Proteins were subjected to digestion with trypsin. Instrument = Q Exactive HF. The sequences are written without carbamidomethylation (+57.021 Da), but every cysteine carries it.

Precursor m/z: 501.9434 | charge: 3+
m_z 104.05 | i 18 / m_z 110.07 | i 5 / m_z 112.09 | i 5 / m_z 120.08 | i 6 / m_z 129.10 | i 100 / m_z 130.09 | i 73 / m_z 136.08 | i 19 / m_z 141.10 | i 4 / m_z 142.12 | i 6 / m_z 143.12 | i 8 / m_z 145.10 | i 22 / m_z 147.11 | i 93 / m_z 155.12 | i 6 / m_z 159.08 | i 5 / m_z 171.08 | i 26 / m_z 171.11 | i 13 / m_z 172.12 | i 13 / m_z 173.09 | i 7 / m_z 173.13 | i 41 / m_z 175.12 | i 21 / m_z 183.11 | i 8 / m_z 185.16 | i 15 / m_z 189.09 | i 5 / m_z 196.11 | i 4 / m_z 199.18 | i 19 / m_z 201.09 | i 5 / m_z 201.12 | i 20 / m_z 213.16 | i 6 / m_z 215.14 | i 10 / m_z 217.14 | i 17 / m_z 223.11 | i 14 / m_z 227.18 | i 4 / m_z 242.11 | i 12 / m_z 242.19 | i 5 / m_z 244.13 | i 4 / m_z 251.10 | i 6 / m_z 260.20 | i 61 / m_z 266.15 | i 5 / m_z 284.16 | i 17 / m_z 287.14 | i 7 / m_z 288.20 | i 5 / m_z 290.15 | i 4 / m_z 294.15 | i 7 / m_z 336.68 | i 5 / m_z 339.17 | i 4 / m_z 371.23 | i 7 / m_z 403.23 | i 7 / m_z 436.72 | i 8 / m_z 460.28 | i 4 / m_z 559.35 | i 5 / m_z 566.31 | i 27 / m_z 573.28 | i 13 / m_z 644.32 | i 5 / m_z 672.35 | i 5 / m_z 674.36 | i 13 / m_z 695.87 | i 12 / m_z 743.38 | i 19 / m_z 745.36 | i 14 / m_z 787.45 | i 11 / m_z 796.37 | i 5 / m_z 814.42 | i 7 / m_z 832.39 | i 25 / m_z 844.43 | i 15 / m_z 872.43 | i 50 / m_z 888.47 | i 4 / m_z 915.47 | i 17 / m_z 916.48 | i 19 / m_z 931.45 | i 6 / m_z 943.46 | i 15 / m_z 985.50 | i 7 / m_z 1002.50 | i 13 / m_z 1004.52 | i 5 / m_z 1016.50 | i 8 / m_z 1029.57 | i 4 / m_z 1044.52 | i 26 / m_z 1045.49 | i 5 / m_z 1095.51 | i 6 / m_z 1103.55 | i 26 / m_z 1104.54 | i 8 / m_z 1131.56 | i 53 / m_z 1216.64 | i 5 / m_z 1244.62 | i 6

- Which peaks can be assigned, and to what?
  147.11,y1 +K
260.20,y2 +L
460.28,y4 +AE
559.35,y5 +V
674.36,y6 +D
566.31,y10++
695.87,y13++ +STA
201.12,b2 +IS
1244.62,b12
129.10,y1-H2O
130.09,y1-NH3
242.19,y2-H2O
371.23,y3-H2O
183.11,b2-H2O
284.16,b3-H2O
173.13,a2
573.28,internal PGRFD
112.09,imm(R-NH3)
120.08,imm(F)

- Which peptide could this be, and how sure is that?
  ISTAPGRFDVAELK
P(correct): 0.99
Other contenders: none

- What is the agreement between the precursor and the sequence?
  Calc. m/z 501.9437, error -0.6 ppm.

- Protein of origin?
  Glutamate--tRNA ligase (gltX, A0A1I7NWT8, Hyphomicrobium facile), residues 305 to 318; number of other genes with the same peptide: 1.

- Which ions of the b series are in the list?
  b2 and b12.

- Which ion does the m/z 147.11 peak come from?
  The m/z 147.11 peak is y1, meaning the last residue (K), charge 1+.